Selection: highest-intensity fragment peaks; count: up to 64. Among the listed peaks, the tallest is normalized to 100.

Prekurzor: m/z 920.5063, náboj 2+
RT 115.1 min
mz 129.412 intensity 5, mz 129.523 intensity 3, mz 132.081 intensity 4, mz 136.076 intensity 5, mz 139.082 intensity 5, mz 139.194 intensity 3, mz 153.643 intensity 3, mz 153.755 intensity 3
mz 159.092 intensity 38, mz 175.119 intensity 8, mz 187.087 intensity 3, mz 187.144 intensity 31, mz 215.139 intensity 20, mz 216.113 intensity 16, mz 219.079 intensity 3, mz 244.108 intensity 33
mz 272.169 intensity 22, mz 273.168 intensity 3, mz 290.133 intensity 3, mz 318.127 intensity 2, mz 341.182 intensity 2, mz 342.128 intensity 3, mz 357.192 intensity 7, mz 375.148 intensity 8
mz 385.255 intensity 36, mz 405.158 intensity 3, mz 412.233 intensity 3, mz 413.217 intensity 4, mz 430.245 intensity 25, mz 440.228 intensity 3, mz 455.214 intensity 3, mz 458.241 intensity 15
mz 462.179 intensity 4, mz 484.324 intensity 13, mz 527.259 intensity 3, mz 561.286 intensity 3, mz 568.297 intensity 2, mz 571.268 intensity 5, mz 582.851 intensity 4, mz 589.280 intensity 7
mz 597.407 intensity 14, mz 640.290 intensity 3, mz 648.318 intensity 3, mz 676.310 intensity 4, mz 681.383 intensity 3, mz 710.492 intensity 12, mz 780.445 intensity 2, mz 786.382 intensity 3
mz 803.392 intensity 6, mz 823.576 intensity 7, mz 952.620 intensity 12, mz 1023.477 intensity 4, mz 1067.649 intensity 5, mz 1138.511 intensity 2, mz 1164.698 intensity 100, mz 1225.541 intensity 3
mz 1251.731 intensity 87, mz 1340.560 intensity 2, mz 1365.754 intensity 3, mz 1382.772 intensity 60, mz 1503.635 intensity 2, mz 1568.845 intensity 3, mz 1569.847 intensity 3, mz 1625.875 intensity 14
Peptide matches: {"TLGWMSPDELLLVLPR": "high"}
Modifications: none; Elemental formula: C85H138N20O23S; Theoretical neutral mass: 1838.9964 Da; Share of listed intensity explained: 89%; Bond coverage: 13 of 15; Measured neutral mass: 1838.998 Da; Residues the ladder does not order: T1-L2, G3-W4
Ions assigned: y10 at 1164.698, y11 at 1251.731, y12 at 1382.772, Imm-W at 159.092, y3 at 385.255, int(GW) at 244.108, a2 at 187.144, a4 at 430.245, y2 at 272.169, b2 at 215.139, int(GW-CO) at 216.113, b4 at 458.241, y5 at 597.407, y14 at 1625.875, y4 at 484.324, y6 at 710.492, y8 at 952.620, int(GWM) at 375.148, y1 at 175.119, y7 at 823.576, b5 at 589.280, int(LGW) at 357.192, y9 at 1067.649, b5-H2O at 571.268, b6 at 676.310, y10²⁺ at 582.851, int(GWMS) at 462.179, b4-H2O at 440.228, int(PDEL) at 455.214, b14+i at 1569.847, int(PDELLL) at 681.383, int(MS) at 219.079, int(WM-CO) at 290.133, a5 at 561.286, int(PDE) at 342.128, int(WMS) at 405.158, y12-NH3 at 1365.754, b14 at 1568.845, a6 at 648.318, int(PDELL) at 568.297, int(WM) at 318.127

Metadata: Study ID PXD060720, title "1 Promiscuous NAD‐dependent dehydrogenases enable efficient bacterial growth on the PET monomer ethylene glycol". Organism(s): Paracoccus denitrificans SD1. The sample: material: cells. The peptides come from proteins digested with trypsin. Fragmentation was carried out by HCD, with Orbitrap Exploris 480 as the instrument.